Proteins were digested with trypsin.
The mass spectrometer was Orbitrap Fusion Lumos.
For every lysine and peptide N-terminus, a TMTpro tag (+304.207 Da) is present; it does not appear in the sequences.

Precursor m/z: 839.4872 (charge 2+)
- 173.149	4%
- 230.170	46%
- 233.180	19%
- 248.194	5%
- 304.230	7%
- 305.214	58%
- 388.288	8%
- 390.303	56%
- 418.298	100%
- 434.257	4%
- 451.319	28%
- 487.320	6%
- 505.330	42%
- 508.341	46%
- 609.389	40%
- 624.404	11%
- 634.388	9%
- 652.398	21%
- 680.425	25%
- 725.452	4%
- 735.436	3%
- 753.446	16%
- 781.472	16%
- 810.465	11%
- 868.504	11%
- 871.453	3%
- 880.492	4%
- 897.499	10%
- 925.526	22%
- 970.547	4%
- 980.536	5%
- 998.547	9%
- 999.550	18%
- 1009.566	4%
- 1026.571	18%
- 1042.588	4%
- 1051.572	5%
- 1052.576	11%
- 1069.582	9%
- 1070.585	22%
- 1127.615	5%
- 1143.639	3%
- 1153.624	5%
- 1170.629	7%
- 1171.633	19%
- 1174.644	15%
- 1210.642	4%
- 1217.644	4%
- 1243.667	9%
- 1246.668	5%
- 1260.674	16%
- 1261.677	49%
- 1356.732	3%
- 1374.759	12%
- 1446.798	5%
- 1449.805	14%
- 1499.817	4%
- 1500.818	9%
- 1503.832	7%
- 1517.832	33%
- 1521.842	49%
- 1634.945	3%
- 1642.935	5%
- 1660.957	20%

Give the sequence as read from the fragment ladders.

The uncharged mass of the precursor at m/z 839.4872 (2+) is 1676.960 Da.

y ions read from the C-terminal end; the starting point is water plus a proton (19.018):
y1 451.319: +432.301 = K(+304.21)
y2 508.341: +57.022 = G
y3 609.389: +101.048 = T
y4 680.425: +71.036 = A
y5 781.472: +101.047 = T
y6 868.504: +87.032 = S
y7 925.526: +57.022 = G
y8 1026.571: +101.045 = T
y10 1260.674: +234.103 = a mass that would fit A + Y, or F + S, or H + P
Remainder from the last y ion to MH+: 417.29 = L/I with the terminal +304.21

b series | from N-terminus | start H+ (1.007):
b1 418.298: +417.291 = L/I with the terminal +304.21
b2 505.330: +87.032 = S
b3 652.398: +147.068 = F
b4 753.446: +101.048 = T
b5 810.465: +57.019 = G
b6 897.499: +87.034 = S
b7 998.547: +101.048 = T
b8 1069.582: +71.035 = A
b9 1170.629: +101.047 = T
Delta (MH+ - H2O - last b): 489.33 = a mass that would fit G + K(+304.21)

The sequence assigned to this spectrum is ISFTGSTATGK, and its computed mass is 1676.959 Da. The steps do not tell L from I, so the letters chosen there are not shown by the ladders.

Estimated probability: 99%
What each peak is:
  418.30 b1
  305.21 cleaved tag
  390.30 a1
  508.34 y2
  505.33 b2
  609.39 y3
  451.32 y1
  680.43 y4
  925.53 y7
  652.40 b3
  1026.57 y8
  753.45 b4
  1260.67 y10
  781.47 y5
  810.47 b5
  624.40 a3
  868.50 y6
  897.50 b6
  1069.58 b8
  998.55 b7
  634.39 b3-18
  1170.63 b9
  487.32 b2-18
  1051.57 b8-18
  980.54 b7-18
  725.45 a4
  970.55 a7
  735.44 b4-18